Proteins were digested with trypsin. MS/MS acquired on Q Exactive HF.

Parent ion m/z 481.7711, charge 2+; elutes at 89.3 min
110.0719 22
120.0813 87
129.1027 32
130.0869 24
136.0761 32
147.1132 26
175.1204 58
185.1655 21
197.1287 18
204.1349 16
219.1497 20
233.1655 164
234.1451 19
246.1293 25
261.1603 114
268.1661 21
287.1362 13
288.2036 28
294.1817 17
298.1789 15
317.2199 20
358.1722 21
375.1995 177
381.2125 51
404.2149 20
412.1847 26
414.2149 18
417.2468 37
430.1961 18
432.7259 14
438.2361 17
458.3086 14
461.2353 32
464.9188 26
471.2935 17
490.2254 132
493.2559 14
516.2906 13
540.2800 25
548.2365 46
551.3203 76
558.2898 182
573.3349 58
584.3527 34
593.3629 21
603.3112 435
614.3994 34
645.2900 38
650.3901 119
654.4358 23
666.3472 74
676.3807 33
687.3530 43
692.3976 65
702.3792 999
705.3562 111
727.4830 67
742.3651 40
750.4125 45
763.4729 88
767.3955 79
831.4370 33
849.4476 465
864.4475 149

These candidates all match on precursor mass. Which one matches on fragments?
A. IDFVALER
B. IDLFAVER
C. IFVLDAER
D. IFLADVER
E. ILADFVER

C, IFVLDAER.

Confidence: 99%
Labelled peaks: 120.0813 = immonium F, 175.1204 = y_1, 233.1655 = a_2, 261.1603 = b_2, 287.1362 = y_2-NH3, 358.1722 = y_3-NH3, 375.1995 = y_3, 490.2254 = y_4, 603.3112 = y_5, 702.3792 = y_6, 831.4370 = y_7-H2O, 849.4476 = y_7